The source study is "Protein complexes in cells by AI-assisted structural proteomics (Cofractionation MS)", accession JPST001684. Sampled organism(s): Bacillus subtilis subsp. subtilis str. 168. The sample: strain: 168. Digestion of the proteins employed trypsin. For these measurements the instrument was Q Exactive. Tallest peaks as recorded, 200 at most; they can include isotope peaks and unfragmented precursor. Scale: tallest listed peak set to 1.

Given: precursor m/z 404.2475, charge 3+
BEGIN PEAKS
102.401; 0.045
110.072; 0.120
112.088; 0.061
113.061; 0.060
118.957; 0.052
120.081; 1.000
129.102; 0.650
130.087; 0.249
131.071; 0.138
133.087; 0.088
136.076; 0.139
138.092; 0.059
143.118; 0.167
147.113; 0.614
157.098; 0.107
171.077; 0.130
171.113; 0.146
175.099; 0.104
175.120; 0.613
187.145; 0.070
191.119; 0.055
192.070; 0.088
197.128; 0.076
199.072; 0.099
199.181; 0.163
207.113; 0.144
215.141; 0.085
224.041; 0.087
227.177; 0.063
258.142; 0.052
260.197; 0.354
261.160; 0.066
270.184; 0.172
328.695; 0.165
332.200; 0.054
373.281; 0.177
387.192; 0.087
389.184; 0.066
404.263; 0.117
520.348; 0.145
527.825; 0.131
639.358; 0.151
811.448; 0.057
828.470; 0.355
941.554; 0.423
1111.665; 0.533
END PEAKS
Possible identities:
- VGLLTAPLRDR (99%)
Mods: none
Theoretical neutral mass: 1209.7194 Da
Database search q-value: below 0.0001
Order not fixed by the main ion series: T5-A6, P7-D10
Annotation: 175.120 y1 +R, 328.695 y5²⁺, 828.470 y7 +TA, 941.554 y8 +L, 527.825 y9²⁺ +L, 1111.665 y10 +G, 157.098 b2 +VG, 270.184 b3 +L, 639.358 y5-NH3, 811.448 y7-NH3, 129.102 a2, 112.088 immonium R-NH3